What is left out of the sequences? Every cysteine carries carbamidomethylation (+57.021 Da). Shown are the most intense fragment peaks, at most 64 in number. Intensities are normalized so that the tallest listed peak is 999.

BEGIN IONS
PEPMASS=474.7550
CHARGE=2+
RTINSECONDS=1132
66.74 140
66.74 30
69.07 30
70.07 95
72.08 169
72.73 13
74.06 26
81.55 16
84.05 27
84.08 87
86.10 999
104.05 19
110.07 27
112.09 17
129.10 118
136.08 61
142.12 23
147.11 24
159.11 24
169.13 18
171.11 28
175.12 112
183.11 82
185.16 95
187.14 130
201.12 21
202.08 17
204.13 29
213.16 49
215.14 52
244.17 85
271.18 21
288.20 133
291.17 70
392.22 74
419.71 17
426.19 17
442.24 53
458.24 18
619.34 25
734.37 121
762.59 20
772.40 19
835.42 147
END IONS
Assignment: ITDNLTSGK
Probability correct: 99%
Lower-ranked matches: n/a
Elemental formula: C39H69N11O16
Calculated mass: 947.4924 Da
Precursor mass error: +3.2 ppm
Intensity explained: 56%
Bond coverage: 7 of 8
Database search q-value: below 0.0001
Observed mass: 947.495 Da
Residues whose order the peaks leave open: N4-L5
Peaks accounted for: y1 at 147.11; y2 at 204.13; y3 at 291.17; y4 at 392.22; y6 at 619.34; y7 at 734.37; y8 at 835.42; b2 at 215.14; y1-H2O at 129.10; a2 at 187.14; imm T at 74.06; imm K-NH3 at 84.08; imm L/I at 86.10

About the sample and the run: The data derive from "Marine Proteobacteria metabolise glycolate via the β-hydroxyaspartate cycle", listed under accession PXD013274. The biological source of the sample is Paracoccus denitrificans PD1222. Proteins were subjected to digestion with trypsin. MS instrument: Q Exactive.